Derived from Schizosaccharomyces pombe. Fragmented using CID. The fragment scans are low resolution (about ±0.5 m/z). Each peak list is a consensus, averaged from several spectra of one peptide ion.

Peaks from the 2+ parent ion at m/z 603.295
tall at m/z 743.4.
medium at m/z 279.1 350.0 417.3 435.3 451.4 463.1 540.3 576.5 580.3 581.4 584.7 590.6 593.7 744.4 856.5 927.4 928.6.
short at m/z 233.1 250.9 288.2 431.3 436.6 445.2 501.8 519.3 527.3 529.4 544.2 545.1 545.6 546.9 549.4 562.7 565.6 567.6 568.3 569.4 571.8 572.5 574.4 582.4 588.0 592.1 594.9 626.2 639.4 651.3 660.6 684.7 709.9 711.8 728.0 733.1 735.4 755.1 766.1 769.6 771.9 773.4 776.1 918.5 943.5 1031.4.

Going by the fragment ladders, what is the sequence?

The precursor appears at m/z 603.295 with charge 2+; its neutral mass is 1204.575 Da.

y series, C-terminal residue first, counted from water plus a proton (19.018):
y2 288.2: +269.2 = a gap that could be L/I + R
y3 451.4: +163.2 = Y
y4 580.3: +128.9 = E
y5 743.4: +163.1 = Y
y6 856.5: +113.1 = L/I
y7 927.4: +70.9 = A
From the final y ion to the full peptide (MH+): 278.2 = a gap that could be D + Y, or F + M, or M + M(+15.99)

Start at 1.007 (a proton) and follow the b series from the N-terminus:
b2 279.1: +278.1 = a gap that could be D + Y, or F + M, or M + M(+15.99)
b3 350.0: +70.9 = A
b4 463.1: +113.1 = L/I
b5 626.2: +163.1 = Y
b7 918.5: +292.3 = a gap that could be E + Y
b8 1031.4: +112.9 = L/I
The last b ion falls 156.2 short of MH+ minus water, which corresponds to R

That gives <278.1>ALYEYLR; these steps do not settle the rest. Read L as L or I.

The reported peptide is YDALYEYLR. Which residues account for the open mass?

278.1 Da is YD, whose residues add up to 278.090.
Its calculated mass is 1204.576 Da, and the precursor gives 1204.575.

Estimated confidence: 99%
Identified fragments: b2 at 279.1, y2 at 288.2, b3 at 350.0, b4-H2O at 445.2, y3 at 451.4, b4 at 463.1, y4 at 580.3, y4 isotope at 581.4, b5 at 626.2, y5 at 743.4, y5 isotope at 744.4, y6 at 856.5, b7 at 918.5, y7 at 927.4, y7 isotope at 928.6, b8 at 1031.4